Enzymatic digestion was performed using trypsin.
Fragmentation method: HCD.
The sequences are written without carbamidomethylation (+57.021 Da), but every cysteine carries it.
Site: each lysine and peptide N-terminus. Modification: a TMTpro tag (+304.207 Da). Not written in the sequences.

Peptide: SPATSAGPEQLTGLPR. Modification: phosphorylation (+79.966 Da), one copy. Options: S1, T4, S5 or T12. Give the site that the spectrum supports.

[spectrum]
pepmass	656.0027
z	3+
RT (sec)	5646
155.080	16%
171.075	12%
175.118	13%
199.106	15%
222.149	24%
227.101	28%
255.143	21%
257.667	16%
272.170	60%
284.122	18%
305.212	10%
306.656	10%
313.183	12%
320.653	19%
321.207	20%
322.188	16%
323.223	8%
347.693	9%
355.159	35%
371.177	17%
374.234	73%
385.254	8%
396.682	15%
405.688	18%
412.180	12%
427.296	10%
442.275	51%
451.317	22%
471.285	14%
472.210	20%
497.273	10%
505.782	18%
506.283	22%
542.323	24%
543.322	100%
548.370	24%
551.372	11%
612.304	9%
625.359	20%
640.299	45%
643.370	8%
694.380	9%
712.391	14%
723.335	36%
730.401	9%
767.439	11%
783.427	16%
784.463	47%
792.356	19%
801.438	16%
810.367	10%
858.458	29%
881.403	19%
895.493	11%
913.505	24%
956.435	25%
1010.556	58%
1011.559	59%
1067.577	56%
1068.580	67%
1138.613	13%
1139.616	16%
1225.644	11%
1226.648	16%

The ion evidence from b1 at 472.210 and b3 at 640.299 matches a modified S1 and not a modification on T4. The site that agrees with b1 at 472.210, b3 at 640.299 and y12 at 1225.644 is S1 and not S5. With the modification on S1 there is a fit to y5 at 543.322, y9 at 1010.556 and y10 at 1067.577; with it on T12 there is not. S1 is the modified position, so the peptide reads S(+79.97)PATSAGPEQLTGLPR.

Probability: 99%
Peak annotations:
155.080: internal-GP
175.118: y1
199.106: internal-PE-CO
227.101: internal-PE
255.143: y2-NH3
272.170: y2
284.122: internal-GPE
305.212: whole tag
355.159: internal-PEQ
385.254: y3
412.180: internal-GPEQ
442.275: y4
471.285: b2-H3PO4
472.210: b1
497.273: y9-NH3 2+
505.782: y9 2+
506.283: y9 2+ 13C
542.323: b3-H3PO4
543.322: y5
612.304: a3
640.299: b3
643.370: b4-H3PO4
723.335: b4-H2O
730.401: b5-H3PO4
767.439: y7-NH3
784.463: y7
801.438: b6-H3PO4
810.367: b5-H2O
858.458: b7-H3PO4
881.403: b6-H2O
895.493: y8-H2O
913.505: y8
956.435: b7
1010.556: y9
1011.559: y9 13C
1067.577: y10
1068.580: y10 13C
1138.613: y11
1139.616: y11 13C
1225.644: y12
1226.648: y12 13C